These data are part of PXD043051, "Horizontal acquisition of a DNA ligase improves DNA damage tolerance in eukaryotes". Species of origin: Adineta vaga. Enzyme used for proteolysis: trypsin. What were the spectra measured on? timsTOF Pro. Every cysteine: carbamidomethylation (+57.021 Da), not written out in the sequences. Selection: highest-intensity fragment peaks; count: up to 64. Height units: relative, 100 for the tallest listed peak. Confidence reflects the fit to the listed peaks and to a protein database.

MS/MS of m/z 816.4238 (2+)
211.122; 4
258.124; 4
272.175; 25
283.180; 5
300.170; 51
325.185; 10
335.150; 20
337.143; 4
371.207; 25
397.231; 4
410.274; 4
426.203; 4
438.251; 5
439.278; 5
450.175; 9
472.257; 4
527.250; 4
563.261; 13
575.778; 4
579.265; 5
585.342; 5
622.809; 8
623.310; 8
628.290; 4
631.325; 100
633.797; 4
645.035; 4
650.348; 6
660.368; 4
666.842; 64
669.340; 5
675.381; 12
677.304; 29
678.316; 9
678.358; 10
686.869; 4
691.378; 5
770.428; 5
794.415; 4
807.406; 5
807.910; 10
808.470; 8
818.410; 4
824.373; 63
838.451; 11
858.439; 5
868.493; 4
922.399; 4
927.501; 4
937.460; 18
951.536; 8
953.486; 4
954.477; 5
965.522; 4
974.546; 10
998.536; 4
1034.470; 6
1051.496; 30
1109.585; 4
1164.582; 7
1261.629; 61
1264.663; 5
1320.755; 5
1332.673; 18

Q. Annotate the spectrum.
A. 631.325 [y10^2], 666.842 [y11^2], 824.373 [y6], 1261.629 [y10], 300.170 [b2], 1051.496 [y8], 677.304 [y5], 371.207 [b3], 272.175 [a2], 335.150 [y2], 937.460 [y7], 1332.673 [y11], 563.261 [y4], 807.910 [parent-NH3^2], 678.358 [b6-NH3], 325.185 [internal PLN], 450.175 [y3], 623.310 [y10-NH3^2 isotope], 622.809 [y10-NH3^2], 808.470 [b7], 1164.582 [y9], 1034.470 [y8-NH3], 585.342 [internal PLNLF], 258.124 [internal WA]

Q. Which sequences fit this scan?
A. IWAPLNLFNLDCR
Conf.: 0.99

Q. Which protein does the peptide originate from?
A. Dynein axonemal heavy chain 7 (XAT740_LOCUS21784, A0A814TYZ7, Adineta ricciae), residues 593 to 605; number of other genes with the same peptide: 9.

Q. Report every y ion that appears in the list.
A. y2, y3, y4, y5, y6, y7, y8, y9, y10 and y11.